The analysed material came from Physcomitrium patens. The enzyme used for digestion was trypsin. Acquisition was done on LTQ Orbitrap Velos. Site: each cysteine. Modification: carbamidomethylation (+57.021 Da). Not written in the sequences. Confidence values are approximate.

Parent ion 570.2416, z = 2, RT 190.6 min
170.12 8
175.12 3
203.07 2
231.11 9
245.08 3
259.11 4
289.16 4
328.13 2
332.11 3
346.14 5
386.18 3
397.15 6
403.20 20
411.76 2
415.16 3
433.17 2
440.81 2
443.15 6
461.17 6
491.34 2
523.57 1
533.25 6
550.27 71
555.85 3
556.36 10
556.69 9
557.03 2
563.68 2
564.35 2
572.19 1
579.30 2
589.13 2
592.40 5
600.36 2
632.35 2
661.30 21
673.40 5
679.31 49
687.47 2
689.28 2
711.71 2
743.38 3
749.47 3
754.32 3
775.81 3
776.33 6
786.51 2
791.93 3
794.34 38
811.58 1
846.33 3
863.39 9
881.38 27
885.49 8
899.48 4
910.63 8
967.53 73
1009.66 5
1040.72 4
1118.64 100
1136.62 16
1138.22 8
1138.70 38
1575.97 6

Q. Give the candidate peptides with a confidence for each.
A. (pyro)-QFSDEFNNR (almost certain)

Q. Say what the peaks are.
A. y4 at 550.27, y5 at 679.31, y6 at 794.34, y7 at 881.38, y5-H2O at 661.30, y3 at 403.20, a2 at 231.11, y6-H2O at 776.33, b4 at 461.17, y4-NH3 at 533.25, b4-H2O at 443.15, b3 at 346.14, b2 at 259.11, y2 at 289.16, internal SDE at 332.11, y3-NH3 at 386.18, internal DE at 245.08, y1 at 175.12, internal SD at 203.07, a4 at 433.17, b3-H2O at 328.13